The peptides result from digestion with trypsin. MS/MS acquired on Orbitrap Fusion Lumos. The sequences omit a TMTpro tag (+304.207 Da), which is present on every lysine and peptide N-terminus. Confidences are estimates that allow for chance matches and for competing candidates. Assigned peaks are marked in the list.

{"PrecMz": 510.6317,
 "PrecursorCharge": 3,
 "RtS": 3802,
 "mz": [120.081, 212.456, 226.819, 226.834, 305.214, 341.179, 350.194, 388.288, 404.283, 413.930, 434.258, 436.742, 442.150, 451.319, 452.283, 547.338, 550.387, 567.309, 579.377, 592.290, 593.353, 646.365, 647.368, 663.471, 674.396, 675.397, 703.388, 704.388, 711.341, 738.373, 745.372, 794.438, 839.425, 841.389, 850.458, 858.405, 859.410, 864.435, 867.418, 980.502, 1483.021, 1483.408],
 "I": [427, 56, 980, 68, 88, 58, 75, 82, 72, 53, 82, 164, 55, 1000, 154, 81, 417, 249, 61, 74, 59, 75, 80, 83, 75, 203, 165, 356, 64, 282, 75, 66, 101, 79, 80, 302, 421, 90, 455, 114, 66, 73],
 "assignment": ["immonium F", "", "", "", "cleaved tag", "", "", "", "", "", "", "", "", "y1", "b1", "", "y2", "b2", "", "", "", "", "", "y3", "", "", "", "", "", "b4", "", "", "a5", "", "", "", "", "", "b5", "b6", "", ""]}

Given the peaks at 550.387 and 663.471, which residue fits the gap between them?
The spacing of 113.084 matches leucine or isoleucine (L/I), whose residue mass is 113.084.

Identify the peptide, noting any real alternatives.
FDNGELVK (confident)

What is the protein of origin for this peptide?
Uncharacterized protein (Bd2534, Q6MK76), residues 249 to 256.

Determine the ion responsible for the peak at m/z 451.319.
m/z 451.319 corresponds to y1, i.e. the last residue (K), charge 1+.